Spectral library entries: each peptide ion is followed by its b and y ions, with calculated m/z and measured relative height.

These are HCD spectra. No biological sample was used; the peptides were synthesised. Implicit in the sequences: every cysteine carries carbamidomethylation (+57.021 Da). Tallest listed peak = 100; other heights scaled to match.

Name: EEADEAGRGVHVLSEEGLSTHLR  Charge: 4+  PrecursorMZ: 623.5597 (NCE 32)
175.1190,18 = y_1; 213.1346,11 = y_3(2+);
259.0925,20 = b_2; 263.6584,12 = y_4(2+);
288.2030,13 = y_2; 307.1745,22 = y_5(2+);
363.7165,9 = y_6(2+); 392.2272,11 = y_7(2+);
425.2619,28 = y_3; 493.2634,7 = y_13(3+);
521.2698,4 = y_9(2+); 526.3096,28 = y_4;
545.2934,10 = y_15(3+); 564.7858,12 = y_10(2+);
576.2574,17 = b_11(2+); 613.3416,100 = y_5;
616.3342,8 = y_17(3+); 621.3279,17 = y_11(2+);
625.7916,12 = b_12(2+); 670.8621,5 = y_12(2+);
682.3337,6 = b_13(2+); 683.0275,5 = y_19(3+);
721.3698,18 = y_20(3+); 725.8497,6 = b_14(2+);
726.4257,6 = y_6; 739.3915,11 = y_13(2+);
745.0488,29 = y_21(3+); 783.4471,32 = y_7;
788.0630,5 = y_22(3+); 854.8923,7 = b_16(2+);
883.4030,23 = b_17(2+); 912.4897,13 = y_8;
1014.4487,8 = b_10; 1041.5323,13 = y_9;
1128.5643,23 = y_10; 1241.6484,10 = y_11

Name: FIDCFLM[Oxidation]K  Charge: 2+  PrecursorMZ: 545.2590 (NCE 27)
147.1128,13 = y_1; 261.1598,27 = b_2;
294.1482,9 = y_2; 376.1867,6 = b_3;
407.2323,4 = y_3; 554.3007,5 = y_4;
714.3314,13 = y_5; 829.3583,100 = y_6;
942.4423,12 = y_7

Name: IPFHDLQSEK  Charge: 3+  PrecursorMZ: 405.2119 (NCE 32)
147.1128,32 = y_1; 211.1441,2 = b_2;
246.1266,1 = y_4(2+); 248.1394,1 = b_4(2+);
276.1554,8 = y_2; 302.6687,1 = y_5(2+);
305.6528,3 = b_5(2+); 363.1874,31 = y_3;
428.7116,100 = y_7(2+); 491.2460,16 = y_4;
502.2458,35 = y_8(2+); 550.7722,32 = y_9(2+);
604.3301,28 = y_5; 610.2984,12 = b_5;
719.3570,52 = y_6; 723.3824,1 = b_6;
856.4159,49 = y_7; 1003.4843,14 = y_8

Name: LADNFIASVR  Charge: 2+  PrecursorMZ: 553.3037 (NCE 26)
175.1190,9 = y_1; 185.1284,46 = b_2;
274.1874,4 = y_2; 300.1554,16 = b_3;
346.7081,1 = y_6(2+); 361.2194,24 = y_3;
403.7296,1 = y_7(2+); 414.1983,9 = b_4;
432.2565,85 = y_4; 461.2431,2 = y_8(2+);
496.7616,3 = y_9(2+); 545.3406,100 = y_5;
561.2667,22 = b_5; 674.3508,4 = b_6;
692.4090,38 = y_6; 745.3879,1 = b_7;
806.4519,31 = y_7; 832.4199,1 = b_8;
921.4789,93 = y_8; 931.4883,1 = b_9;
992.5160,31 = y_9

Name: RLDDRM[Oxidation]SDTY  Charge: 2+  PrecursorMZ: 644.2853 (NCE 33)
182.0812,17 = y_1; 270.1924,6 = b_2;
283.1288,12 = y_2; 328.6774,15 = b_5(2+);
385.2194,66 = b_3; 398.1558,1 = y_3;
402.1951,5 = b_6(2+); 445.7111,2 = b_7(2+);
500.2463,55 = b_4; 503.2245,100 = b_8(2+);
553.7484,11 = b_9(2+); 656.3475,3 = b_5;
788.3243,12 = y_6; 903.3513,11 = y_7;
1018.3782,2 = y_8

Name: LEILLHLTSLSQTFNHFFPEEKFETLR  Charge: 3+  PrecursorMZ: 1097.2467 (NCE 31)
175.1190,21 = y_1; 243.1339,65 = b_2;
288.2030,8 = y_2; 356.2180,91 = b_3;
389.2507,10 = y_3; 469.3021,50 = b_4;
665.3617,11 = y_5; 719.4450,35 = b_6;
790.3988,17 = y_12(2+); 793.4567,10 = y_6;
832.5291,29 = b_7; 924.5043,12 = b_16(2+);
933.5768,9 = b_8; 971.4783,11 = y_15(2+);
998.0386,13 = b_17(2+); 1071.5728,14 = b_18(2+);
1079.0237,11 = y_17(2+); 1135.5657,10 = y_18(2+);
1148.5946,100 = y_9; 1179.0817,21 = y_19(2+);
1229.6055,46 = y_20(2+); 1286.1476,35 = y_21(2+);
1295.6631,72 = y_10; 1354.6770,53 = y_22(2+);
1411.2190,10 = y_23(2+); 1442.7314,43 = y_11;
1579.7904,16 = y_12

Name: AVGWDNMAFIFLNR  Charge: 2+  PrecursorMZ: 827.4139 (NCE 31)
171.1128,18 = b_2; 175.1190,12 = y_1;
228.1343,13 = b_3; 289.1619,14 = y_2;
402.2459,24 = y_3; 414.2136,5 = b_4;
549.3143,61 = y_4; 662.3984,36 = y_5;
774.3239,4 = b_7; 809.4669,64 = y_6;
880.5040,100 = y_7; 1011.5444,29 = y_8;
1125.5874,44 = y_9; 1240.6143,59 = y_10;
1483.7151,14 = y_12

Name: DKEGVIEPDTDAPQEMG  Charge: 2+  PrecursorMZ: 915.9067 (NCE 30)
207.0798,16 = y_2; 244.1292,10 = b_2;
336.1224,7 = y_3; 373.1718,12 = b_3;
464.1810,4 = y_4; 529.2617,23 = b_5;
561.2337,100 = y_5; 632.2708,9 = y_6;
635.7935,3 = b_12(2+); 642.3457,29 = b_6;
771.3883,73 = b_7; 812.8705,11 = b_15(2+);
868.4411,3 = b_8; 1060.4252,34 = y_10;
1084.5157,5 = b_10; 1189.4678,6 = y_11;
1199.5426,17 = b_11; 1270.5797,69 = b_12

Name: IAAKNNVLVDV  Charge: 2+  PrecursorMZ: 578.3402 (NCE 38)
118.0863,31 = y_1; 185.1284,42 = b_2;
233.1132,100 = y_2; 256.1656,6 = b_3;
306.6768,10 = b_6(2+); 332.1816,7 = y_3;
356.2110,20 = b_7(2+); 384.2605,5 = b_4;
412.7531,2 = b_8(2+); 445.2657,2 = y_4;
498.3035,9 = b_5; 612.3464,61 = b_6;
711.4148,96 = b_7; 824.4988,33 = b_8;
923.5673,3 = b_9; 971.5520,3 = y_9;
1038.5942,2 = b_10; 1042.5891,1 = y_10

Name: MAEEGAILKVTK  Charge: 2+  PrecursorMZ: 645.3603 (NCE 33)
147.1128,19 = y_1; 203.0849,100 = b_2;
248.1605,36 = y_2; 332.1275,53 = b_3;
347.2289,23 = y_3; 351.2496,1 = y_6(2+);
386.7682,1 = y_7(2+); 415.2789,7 = y_8(2+);
461.1701,10 = b_4; 472.2495,2 = b_9(2+);
475.3239,35 = y_4; 479.8002,13 = y_9(2+);
518.1915,3 = b_5; 521.7837,1 = b_10(2+);
544.3215,25 = y_10(2+); 579.8401,35 = y_11(2+);
588.4079,43 = y_5; 589.2286,11 = b_6;
701.4920,29 = y_6; 702.3127,7 = b_7;
772.5291,16 = y_7; 815.3968,3 = b_8;
829.5505,72 = y_8; 943.4918,1 = b_9;
958.5931,43 = y_9; 1042.5602,7 = b_10;
1087.6357,37 = y_10; 1143.6078,3 = b_11;
1158.6729,20 = y_11

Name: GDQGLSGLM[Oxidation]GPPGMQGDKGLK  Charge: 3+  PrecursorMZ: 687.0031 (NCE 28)
147.1128,7 = y_1; 173.0557,17 = b_2;
260.1969,2 = y_2; 301.1143,14 = b_3;
317.2183,7 = y_3; 358.1357,15 = b_4;
373.2138,2 = y_7(2+); 445.3133,10 = y_4;
471.2198,8 = b_5; 515.7711,4 = y_10(2+);
558.2518,3 = b_6; 564.2975,23 = y_11(2+);
592.8082,26 = y_12(2+); 617.3617,6 = y_6;
666.3259,29 = y_13(2+); 722.8680,11 = y_14(2+);
745.4203,6 = y_7; 751.3787,47 = y_15(2+);
794.8947,100 = y_16(2+); 851.4368,23 = y_17(2+);
876.4608,3 = y_8; 879.9475,63 = y_18(2+);
933.4822,3 = y_9; 943.9768,5 = y_19(2+);
1030.5350,12 = y_10; 1127.5878,9 = y_11;
1184.6093,13 = y_12; 1331.6447,2 = y_13